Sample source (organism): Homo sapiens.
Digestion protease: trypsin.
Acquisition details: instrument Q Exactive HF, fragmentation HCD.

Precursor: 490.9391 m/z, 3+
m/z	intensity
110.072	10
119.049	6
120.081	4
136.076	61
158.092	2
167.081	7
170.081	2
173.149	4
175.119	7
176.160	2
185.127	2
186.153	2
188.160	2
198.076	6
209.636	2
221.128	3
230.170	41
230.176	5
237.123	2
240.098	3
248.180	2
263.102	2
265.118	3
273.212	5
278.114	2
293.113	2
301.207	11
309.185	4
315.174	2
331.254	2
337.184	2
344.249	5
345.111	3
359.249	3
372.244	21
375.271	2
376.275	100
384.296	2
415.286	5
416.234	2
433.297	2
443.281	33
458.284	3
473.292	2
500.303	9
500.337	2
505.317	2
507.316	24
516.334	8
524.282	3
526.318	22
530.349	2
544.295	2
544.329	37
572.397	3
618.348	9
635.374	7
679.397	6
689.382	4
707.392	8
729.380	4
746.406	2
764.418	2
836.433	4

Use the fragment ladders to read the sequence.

Since the precursor at m/z 490.9391 has charge 3+, its neutral mass is 1469.795 Da.

y series (read from the C-terminus; start 19.018, water plus a proton):
y1 376.275: +357.257 = K(+229.16)
y2 507.316: +131.041 = M
y3 635.374: +128.058 = Q
y4 764.418: +129.044 = E
Mass difference, last y ion to MH+: 706.38 = a stretch that the mass alone does not identify

The b-ion series, read from the N-terminus, with a start of 1.007 (one proton):
b1 301.207: +300.200 = A with the terminal +229.16
b2 372.244: +71.037 = A
b3 443.281: +71.037 = A
b4 544.329: +101.048 = T
b5 707.392: +163.063 = Y
b6 836.433: +129.041 = E
From: last b ion; to: whole peptide (MH+ - H2O); difference: 616.36 = a stretch that the mass alone does not identify

Peptide matched to the spectrum: [+229.1629]-AAATYEQMK[+229.1629], computed mass 1469.795 Da.

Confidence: high, 99%
Labelled peaks: imm. Y at 136.08 | whole tag at 230.17 | internal TY-CO at 237.12 | internal TY at 265.12 | a1+ at 273.21 | internal YE at 293.11 | b1+ at 301.21 | a2+ at 344.25 | y1-NH3+ at 359.25 | b2+ at 372.24 | y1+ at 376.28 | a3+ at 415.29 | b3+ at 443.28 | y2+ at 507.32 | a4+ at 516.33 | b4-H2O+ at 526.32 | b4+ at 544.33 | y3-NH3+ at 618.35 | y3+ at 635.37 | a5+ at 679.40 | b5-H2O+ at 689.38 | b5+ at 707.39 | y4-H2O+ at 746.41 | y4+ at 764.42 | b6+ at 836.43